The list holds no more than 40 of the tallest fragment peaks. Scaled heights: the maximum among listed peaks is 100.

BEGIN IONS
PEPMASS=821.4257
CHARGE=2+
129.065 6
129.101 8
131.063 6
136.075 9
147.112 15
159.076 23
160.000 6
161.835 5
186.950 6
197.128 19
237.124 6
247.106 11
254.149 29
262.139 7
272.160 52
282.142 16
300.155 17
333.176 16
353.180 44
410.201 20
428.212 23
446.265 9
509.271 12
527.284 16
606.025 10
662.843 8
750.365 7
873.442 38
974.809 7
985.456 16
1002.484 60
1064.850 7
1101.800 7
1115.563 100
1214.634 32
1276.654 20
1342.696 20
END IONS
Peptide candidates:
* E(cam)IQVIENNQALADK, 0.65
* (cam)-EIQVIENNQALADK, 0.05
These differ only in where the modification sits.
Peak labels under the best match:
129.101,y1-H2O+
147.112,y1+
159.076,a1+
262.139,y2+
272.160,a2+
282.142,b2-H2O+
300.155,b2+
333.176,y3+
410.201,b3-H2O+
428.212,b3+
446.265,y4+
509.271,b4-H2O+
527.284,b4+
662.843,y12-H2O++
873.442,y8+
985.456,y9-NH3+
1002.484,y9+
1115.563,y10+
1214.634,y11+
1342.696,y12+

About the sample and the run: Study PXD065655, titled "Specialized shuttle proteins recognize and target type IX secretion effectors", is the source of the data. Sample species: Flavobacterium johnsoniae. Sample conditions: strain: CJ1827 (streptomycin-resistant derivative of ATCC 17061); material: cell lysate; medium: Casitone Yeast Extract (CYE); extract: anti-GFP co-immunoprecipitation after DSSO cross-linking. Digestion of the proteins employed trypsin. Spectra from Q Exactive Plus. Charge deconvolution was applied to those fragments whose charge was readable.